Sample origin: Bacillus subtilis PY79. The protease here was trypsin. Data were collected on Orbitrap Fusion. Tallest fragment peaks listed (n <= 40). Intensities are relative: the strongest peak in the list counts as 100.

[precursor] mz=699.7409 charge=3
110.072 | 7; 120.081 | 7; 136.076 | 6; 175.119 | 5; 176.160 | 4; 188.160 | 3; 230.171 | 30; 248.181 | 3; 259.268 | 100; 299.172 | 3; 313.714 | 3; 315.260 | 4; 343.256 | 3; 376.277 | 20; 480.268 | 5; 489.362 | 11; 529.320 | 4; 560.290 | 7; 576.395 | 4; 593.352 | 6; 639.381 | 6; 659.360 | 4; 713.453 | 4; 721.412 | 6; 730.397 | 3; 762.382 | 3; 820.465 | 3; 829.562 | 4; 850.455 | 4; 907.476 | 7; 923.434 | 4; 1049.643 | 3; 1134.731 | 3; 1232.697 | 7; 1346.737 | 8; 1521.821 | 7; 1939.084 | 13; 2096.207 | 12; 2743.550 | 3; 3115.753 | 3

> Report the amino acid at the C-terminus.
Residue: lysine (K).

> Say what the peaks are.
376.28 = y1+, 576.40 = y3+, 820.47 = y5+, 343.26 = b1+, 829.56 = b3+, 1049.64 = b5+, 639.38 = b7++, 1521.82 = b9+, 315.26 = a1+, 136.08 = immonium Y, 230.17 = cleaved tag

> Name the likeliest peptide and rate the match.
(tmt)-LK(tmt)EYGLDEDTVK(tmt) (prob. 0.99)